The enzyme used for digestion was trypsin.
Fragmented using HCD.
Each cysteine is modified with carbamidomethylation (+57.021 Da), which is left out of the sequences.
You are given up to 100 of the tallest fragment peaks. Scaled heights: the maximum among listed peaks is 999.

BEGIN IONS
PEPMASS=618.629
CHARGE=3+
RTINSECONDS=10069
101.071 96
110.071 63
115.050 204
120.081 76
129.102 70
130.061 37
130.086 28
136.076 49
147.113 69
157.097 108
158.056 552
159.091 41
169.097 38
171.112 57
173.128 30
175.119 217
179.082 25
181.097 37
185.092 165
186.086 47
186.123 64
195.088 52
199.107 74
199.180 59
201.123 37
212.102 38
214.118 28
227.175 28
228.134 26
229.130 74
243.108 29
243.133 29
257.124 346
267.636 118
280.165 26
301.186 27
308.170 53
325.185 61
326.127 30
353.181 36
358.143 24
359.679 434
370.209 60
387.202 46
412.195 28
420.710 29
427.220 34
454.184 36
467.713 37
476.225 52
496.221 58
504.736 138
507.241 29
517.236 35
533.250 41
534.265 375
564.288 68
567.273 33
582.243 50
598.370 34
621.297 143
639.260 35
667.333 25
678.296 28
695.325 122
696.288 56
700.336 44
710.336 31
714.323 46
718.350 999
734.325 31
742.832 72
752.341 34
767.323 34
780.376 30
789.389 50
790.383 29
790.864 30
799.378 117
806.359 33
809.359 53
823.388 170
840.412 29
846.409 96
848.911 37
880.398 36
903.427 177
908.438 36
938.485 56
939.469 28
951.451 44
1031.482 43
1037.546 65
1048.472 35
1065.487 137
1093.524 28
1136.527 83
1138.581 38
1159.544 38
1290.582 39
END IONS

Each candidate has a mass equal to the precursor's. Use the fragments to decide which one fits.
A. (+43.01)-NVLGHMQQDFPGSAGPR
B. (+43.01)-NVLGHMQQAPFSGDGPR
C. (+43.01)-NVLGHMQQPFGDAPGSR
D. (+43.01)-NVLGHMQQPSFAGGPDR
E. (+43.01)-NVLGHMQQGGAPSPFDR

(+43.01)-NVLGHMQQGGAPSPFDR, option E. Matched b and y ion counts: 18 for A, 18 for B, 18 for C, 19 for D and 29 for E.

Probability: 0.99
Fragment annotation: y6 718.350, b1 158.056, y6^2+ 359.679, y4 534.265, b2 257.124, y1 175.119, int. GG 115.050, y9 903.427, b7 823.388, int. PS 185.092, y5 621.297, b9^2+ 504.736, b10 1065.487, b6 695.325, y4^2+ 267.636, y15^2+ 799.378, int. PS-CO 157.097, imm(Q) 101.071, y8 846.409, b11 1136.527, imm(F) 120.081, a2 229.130, y14^2+ 742.832, b5 564.288, imm(H) 110.071, b3 370.209, b9-NH3^2+ 496.221, int. LG 171.112, int. LGH 308.170, int. GH 195.088, b8^2+ 476.225, y7 789.389, int. QG 186.086, y13^2+ 714.323, b8 951.451, y6-H2O 700.336, y10 1031.482, b10^2+ 533.250, y12 1290.582, y11 1159.544, int. AP 169.097, y16^2+ 848.911, b8-NH3^2+ 467.713, a1 130.061, int. GHMQ 454.184, b3-NH3 353.181, y4-NH3 517.236, b10-NH3 1048.472, b7-NH3 806.359, y14-NH3^2+ 734.325, int. GHM 326.127, y15-NH3^2+ 790.864, y10-H2O^2+ 507.241, y15-H2O^2+ 790.383, int. QGG 243.108, b7^2+ 412.195, b6-NH3 678.296, a6 667.333